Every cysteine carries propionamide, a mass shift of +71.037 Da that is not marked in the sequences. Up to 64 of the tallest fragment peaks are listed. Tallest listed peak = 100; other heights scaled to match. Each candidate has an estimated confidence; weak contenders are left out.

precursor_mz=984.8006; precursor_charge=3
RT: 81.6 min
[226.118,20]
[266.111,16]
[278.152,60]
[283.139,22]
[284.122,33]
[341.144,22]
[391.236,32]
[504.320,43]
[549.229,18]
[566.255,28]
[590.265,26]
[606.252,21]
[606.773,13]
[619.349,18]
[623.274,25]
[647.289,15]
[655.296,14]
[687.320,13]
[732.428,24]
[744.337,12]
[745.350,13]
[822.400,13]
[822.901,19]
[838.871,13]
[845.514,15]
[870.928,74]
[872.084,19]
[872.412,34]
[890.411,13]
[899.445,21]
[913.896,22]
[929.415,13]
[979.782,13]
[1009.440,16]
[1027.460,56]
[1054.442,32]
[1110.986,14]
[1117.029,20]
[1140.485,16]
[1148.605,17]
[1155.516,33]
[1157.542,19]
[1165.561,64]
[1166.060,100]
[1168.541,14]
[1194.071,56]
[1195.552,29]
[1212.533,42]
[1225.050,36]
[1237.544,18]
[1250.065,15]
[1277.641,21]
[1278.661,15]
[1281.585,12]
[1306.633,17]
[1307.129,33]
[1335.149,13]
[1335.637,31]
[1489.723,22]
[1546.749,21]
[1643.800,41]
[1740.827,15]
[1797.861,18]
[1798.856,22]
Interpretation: GPEGPQGPP(ox)GHQGPPGPDECEILDIIMK
How sure: 0.70
Ions assigned: {"y21 2+ isotope": 1166.060, "y15 2+": 870.928, "y21 2+": 1165.561, "y2": 278.152, "b11": 1027.460, "y22 2+": 1194.071, "y4": 504.320, "b13": 1212.533, "y14": 1643.800, "b24 2+": 1225.050, "b12": 1155.516, "b3": 284.122, "y24 2+ isotope": 1307.129, "y3": 391.236, "b21 2+": 1054.442, "b6": 566.255, "internal PP(ox)GHQG": 590.265, "b7": 623.274, "y6": 732.428, "b4": 341.144, "y16 isotope": 1798.856, "y12": 1489.723, "internal GPQ": 283.139, "y16 2+": 899.445, "y10": 1277.641, "y13": 1546.749, "b7-NH3": 606.252, "internal PQ": 226.118, "y20 2+": 1117.029, "y14 2+ isotope": 822.901, "b6-NH3": 549.229, "y5": 619.349, "y16": 1797.861, "y24 2+": 1306.633, "y9": 1148.605, "b3-H2O": 266.111, "b11-H2O": 1009.440, "y15": 1740.827, "y7": 845.514, "b22 2+": 1110.986, "b14 2+": 655.296, "b10": 890.411, "y25 2+": 1335.149, "y14 2+": 822.400, "b13 2+": 606.773, "b25 2+": 1281.585}

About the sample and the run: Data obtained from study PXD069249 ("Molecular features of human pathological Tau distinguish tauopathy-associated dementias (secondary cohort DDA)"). The analysed material came from Homo sapiens. Sample details: material: brain tissue, Brodmann area 39; extract: sarkosyl-insoluble fraction; clinical group: progressive supranuclear palsy. Enzymatic digestion was performed using trypsin. Run on Q Exactive HF, fragmented with HCD.